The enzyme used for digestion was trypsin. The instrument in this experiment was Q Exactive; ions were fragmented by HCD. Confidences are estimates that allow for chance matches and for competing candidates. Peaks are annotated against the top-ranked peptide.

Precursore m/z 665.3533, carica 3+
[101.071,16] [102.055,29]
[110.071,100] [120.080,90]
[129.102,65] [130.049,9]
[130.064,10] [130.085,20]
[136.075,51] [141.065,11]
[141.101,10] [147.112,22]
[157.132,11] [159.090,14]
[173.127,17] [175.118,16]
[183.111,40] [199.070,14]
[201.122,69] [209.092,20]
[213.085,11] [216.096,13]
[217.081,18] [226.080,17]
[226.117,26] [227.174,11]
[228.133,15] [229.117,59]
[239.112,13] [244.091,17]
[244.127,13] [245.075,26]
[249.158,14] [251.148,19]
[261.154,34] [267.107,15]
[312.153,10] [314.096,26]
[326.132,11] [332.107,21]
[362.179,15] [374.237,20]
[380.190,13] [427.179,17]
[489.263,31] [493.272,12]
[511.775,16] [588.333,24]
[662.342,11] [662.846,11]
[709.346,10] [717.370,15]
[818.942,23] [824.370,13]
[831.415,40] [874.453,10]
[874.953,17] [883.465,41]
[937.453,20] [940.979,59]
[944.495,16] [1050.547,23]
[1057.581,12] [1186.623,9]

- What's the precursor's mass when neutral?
  It is 1993.038 Da, since (m/z − 1.00728) × 3 gives that value.

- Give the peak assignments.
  {"147.11": "y1 +K", "261.15": "y2 +N", "374.24": "y3 +L", "489.26": "y4 +D", "588.33": "y5 +V", "717.37": "y6 +E", "831.42": "y7 +N", "944.50": "y8 +L", "1057.58": "y9 +L", "1186.62": "y10 +E", "662.34": "y11^2 +H", "818.94": "y14^2 +SLL", "883.47": "y15^2 +E", "940.98": "y16^2 +D", "229.12": "b2 +ID", "937.45": "b8", "1050.55": "b9 +L", "129.10": "y1-H2O", "130.09": "y1-NH3", "244.13": "y2-NH3", "874.45": "y15-H2O^2", "874.95": "y15-NH3^2", "427.18": "b4-H2O", "201.12": "a2", "199.07": "internal ES-H2O", "216.10": "internal NE-CO", "217.08": "internal ES", "226.08": "internal NE-H2O", "227.17": "internal LL", "228.13": "internal LN", "239.11": "internal HE-CO", "244.09": "internal NE", "245.08": "internal DE", "251.15": "internal LH", "267.11": "internal HE", "314.10": "internal DES-H2O", "332.11": "internal DES", "362.18": "internal LHE-H2O", "380.19": "internal LHE", "493.27": "internal LLHE", "102.06": "imm(E)", "110.07": "imm(H)", "662.85": "y11^2 iso1"}

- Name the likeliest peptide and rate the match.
  IDESLLHELLNEVDLNK (confidence 0.99)

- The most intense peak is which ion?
  m/z 110.071 represents imm(H), namely the immonium ion of histidine.

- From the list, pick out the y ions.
  y1, y2, y3, y4, y5, y6, y7, y8, y9, y10, y11, y14, y15 and y16.

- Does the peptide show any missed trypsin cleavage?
  No, none.